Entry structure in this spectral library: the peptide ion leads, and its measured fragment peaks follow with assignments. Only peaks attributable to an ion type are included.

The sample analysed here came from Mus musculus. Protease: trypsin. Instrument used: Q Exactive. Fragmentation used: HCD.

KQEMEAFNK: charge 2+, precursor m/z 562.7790
84.0445 10 immonium E-H2O
84.0810 75 immonium K-NH3
87.0555 5 immonium N
101.0710 11 immonium Q
101.1076 8 a1
102.0550 9 immonium E
104.0528 6 immonium M
120.0808 13 immonium F
129.1022 100 y1-H2O
130.0864 12 y1-NH3
147.1127 21 y1
239.1497 6 b2-H2O
240.1330 9 y4(2+)
244.1288 6 y2-NH3
257.1601 5 b2
261.1552 11 y2
408.2232 6 y3
479.2608 6 y4
553.7717 4 prec-H2O(2+)
554.2635 12 prec-NH3(2+)
717.3237 5 b6
739.3366 3 y6
864.3853 6 b7
868.3867 13 y7
979.4231 11 y8-NH3
Certainty: almost certain, 99%